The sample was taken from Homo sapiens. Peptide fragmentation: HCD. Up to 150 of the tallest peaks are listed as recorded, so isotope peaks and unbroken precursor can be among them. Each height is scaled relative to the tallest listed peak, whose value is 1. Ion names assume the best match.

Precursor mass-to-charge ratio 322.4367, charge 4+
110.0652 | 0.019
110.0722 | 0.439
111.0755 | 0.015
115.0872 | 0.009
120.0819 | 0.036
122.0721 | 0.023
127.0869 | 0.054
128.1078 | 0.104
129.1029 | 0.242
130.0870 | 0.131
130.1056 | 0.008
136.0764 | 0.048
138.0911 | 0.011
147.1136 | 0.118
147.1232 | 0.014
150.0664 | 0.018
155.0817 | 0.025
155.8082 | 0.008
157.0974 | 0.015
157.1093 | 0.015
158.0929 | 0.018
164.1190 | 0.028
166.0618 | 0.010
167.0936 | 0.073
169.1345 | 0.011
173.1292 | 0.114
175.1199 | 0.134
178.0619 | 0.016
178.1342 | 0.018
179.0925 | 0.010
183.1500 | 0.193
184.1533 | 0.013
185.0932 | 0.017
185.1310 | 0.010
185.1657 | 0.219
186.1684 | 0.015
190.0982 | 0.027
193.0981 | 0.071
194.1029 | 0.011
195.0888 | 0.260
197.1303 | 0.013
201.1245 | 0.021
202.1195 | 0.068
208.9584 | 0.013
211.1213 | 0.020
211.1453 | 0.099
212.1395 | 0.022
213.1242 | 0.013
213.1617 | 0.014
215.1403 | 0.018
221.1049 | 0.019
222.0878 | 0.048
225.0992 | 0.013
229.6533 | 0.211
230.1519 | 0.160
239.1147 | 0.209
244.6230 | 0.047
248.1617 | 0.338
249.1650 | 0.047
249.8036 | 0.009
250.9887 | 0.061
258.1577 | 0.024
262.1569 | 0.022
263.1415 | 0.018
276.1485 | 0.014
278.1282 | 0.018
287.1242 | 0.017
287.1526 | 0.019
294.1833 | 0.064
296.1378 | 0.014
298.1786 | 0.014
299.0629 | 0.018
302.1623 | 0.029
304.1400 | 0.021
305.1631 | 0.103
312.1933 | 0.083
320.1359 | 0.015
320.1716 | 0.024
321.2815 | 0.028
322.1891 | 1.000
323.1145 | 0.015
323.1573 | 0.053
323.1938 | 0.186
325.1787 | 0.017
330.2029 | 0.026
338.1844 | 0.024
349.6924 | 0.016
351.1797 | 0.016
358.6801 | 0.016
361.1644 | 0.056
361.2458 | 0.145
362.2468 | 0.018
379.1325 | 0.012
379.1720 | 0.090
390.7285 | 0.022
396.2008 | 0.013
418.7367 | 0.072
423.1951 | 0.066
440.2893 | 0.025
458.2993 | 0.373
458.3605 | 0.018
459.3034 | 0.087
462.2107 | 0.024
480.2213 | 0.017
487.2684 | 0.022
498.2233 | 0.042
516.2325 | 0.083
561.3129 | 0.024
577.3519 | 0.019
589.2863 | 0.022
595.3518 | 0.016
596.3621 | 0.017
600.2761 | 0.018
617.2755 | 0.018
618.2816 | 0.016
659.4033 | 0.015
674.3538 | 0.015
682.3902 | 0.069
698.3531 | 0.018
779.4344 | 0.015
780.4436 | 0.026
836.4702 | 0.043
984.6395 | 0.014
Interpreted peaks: 147.1136 = y1 +K | 248.1617 = y2 +T | 361.2458 = y3 +I | 458.2993 = y4 +P | 229.6533 = y4(2+) | 595.3518 = y5 +H | 298.1786 = y5(2+) | 682.3902 = y6 +S | 779.4344 = y7 +P | 836.4702 = y8 +G | 418.7367 = y8(2+) | 487.2684 = y9(2+) +H | 325.1787 = y9(3+) | 213.1617 = b2 +LV | 129.1029 = y1-18 | 130.0870 = y1-17 | 230.1519 = y2-18 | 440.2893 = y4-18 | 577.3519 = y5-18 | 674.3538 = b7-18 | 185.1657 = a2 | 127.0869 = int. GP-28 | 155.0817 = int. GP | 157.0974 = int. PS-28 | 167.0936 = int. HG-28 | 173.1292 = int. VT-28 | 183.1500 = int. PI-28 | 185.0932 = int. PS | 195.0888 = int. HG | 197.1303 = int. IT-18 | 201.1245 = int. VT | 211.1213 = int. TH-28 | 211.1453 = int. PI | 215.1403 = int. IT | 221.1049 = int. TH-18 | 225.0992 = int. SH | 239.1147 = int. TH | 278.1282 = int. THG-18 | 294.1833 = int. PIT-18 | 296.1378 = int. THG | 312.1933 = int. PIT | 320.1716 = int. VTH-18 | 338.1844 = int. VTH | 379.1720 = int. HGPS | 110.0722 = imm. H | 111.0755 = imm. H+i | 130.1056 = y1-18+i | 184.1533 = int. PI-28+i | 186.1684 = a2+i | 249.1650 = y2+i | 362.2468 = y3+i | 459.3034 = y4+i
Matches:
* LVTHGPSHPITK (prob. 0.99)
Theoretical neutral mass: 1285.7143 Da
Precursor mass error: +2.7 ppm
Explained intensity: 58%
Bonds covered: 10 of 11
Taxon: Homo sapiens